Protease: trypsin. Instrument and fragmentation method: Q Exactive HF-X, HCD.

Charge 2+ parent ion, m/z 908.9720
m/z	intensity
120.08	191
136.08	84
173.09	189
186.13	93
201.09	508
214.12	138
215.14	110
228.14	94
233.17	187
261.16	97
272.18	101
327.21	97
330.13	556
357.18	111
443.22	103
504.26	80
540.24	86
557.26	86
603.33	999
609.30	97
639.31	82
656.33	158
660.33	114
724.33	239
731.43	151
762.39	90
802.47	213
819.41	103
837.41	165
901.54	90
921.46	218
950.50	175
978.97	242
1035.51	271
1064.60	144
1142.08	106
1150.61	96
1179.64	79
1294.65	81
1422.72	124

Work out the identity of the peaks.
y5 at 609.30, y6 +N[Deamidated] at 724.33, y7 +I at 837.41, y8 +L at 950.50, y10 +SI at 1150.61, b2 +FI at 261.16, b4 +QD at 504.26, b12 at 1422.72, y7-H2O at 819.41, a2 at 233.17, internal N[Deamidated]DV at 330.13, internal IQD at 357.18, internal IN[Deamidated]DV at 443.22, imm F at 120.08, imm Y at 136.08

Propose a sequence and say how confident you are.
FIQDYSILIN[Deamidated]DVM[Oxidation]TK, probability 0.99

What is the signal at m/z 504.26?
The peak at m/z 504.26 is the ion b4, which here means the first 4 residues (FIQD), charge 1+.